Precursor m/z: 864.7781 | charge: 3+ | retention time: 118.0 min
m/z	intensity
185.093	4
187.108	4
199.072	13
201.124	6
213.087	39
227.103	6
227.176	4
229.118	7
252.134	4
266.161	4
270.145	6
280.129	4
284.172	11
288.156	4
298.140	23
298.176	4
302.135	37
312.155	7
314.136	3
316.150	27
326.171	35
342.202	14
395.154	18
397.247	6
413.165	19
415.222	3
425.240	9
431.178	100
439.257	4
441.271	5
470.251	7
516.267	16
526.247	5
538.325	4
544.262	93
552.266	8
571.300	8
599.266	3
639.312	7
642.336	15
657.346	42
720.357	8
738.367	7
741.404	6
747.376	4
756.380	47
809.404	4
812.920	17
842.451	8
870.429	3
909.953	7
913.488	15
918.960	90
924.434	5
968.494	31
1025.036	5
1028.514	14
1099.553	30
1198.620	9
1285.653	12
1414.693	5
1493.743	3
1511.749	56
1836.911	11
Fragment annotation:
284.172 y2
470.251 y3
571.300 y4
642.336 y5
741.404 y6
842.451 y7
913.488 y8
1028.514 y9
1099.553 y10
1198.620 y11
1285.653 y12
1414.693 y13
1511.749 y14
756.380 y14++
812.920 y15++
870.429 y16++
1836.911 y17
918.960 y17++
1025.036 y19++
316.150 b3
431.178 b4
544.262 b5
657.346 b6
968.494 b9
266.161 y2-H2O
1493.743 y14-H2O
747.376 y14-H2O++
909.953 y17-H2O++
199.072 b2-H2O
298.140 b3-H2O
413.165 b4-H2O
526.247 b5-H2O
288.156 a3
516.267 a5
185.093 PD-CO internal
187.108 SV internal
201.124 TV internal
213.087 PD internal
227.103 PE internal
227.176 IL internal
229.118 DI internal
302.135 SVD internal
312.155 VPD internal
314.136 PES internal
326.171 PDL internal
342.202 DIL internal
415.222 SVDI internal
425.240 LVPD internal
441.271 VDIL internal
552.266 PDLPE internal
599.266 PESVAD internal
Peptide candidates: {"[Acetyl]-SSVDILVPDLPESVADATVATWHK": "high"}
Formula: C116H182N28O39; Precursor mass error: +0.2 ppm; Matched intensity: 92%; Source protein: Dihydrolipoyllysine-residue succinyltransferase component of 2-oxoglutarate dehydrogenase complex (sucB, P0AFG7); Neutral mass: 2591.312 Da; Order not shown by the fragments: S1-V3, H23-K24

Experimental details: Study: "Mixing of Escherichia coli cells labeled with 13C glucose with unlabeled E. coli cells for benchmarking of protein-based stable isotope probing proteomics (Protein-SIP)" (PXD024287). Origin (species): Escherichia coli. Benchmark for protein-based stable isotope probing (Protein-SIP) algorithms. Escherichia coli was grown to near-complete labeling on M9 glucose in which 1% or 10% of the glucose was single-carbon (13C2) or fully labeled (13C1-6) 13C glucose, in triplicate cultures. Labeled cells were then mixed with unlabeled cells at fixed ratios (50% to 99% unlabeled) to test quantification of partial labeling. Experimental condition: strain: K-12; material: cell pellet; medium: M9 minimal medium with glucose. Digestion protease: trypsin. Fragmentation: HCD; instrument: Q Exactive Plus.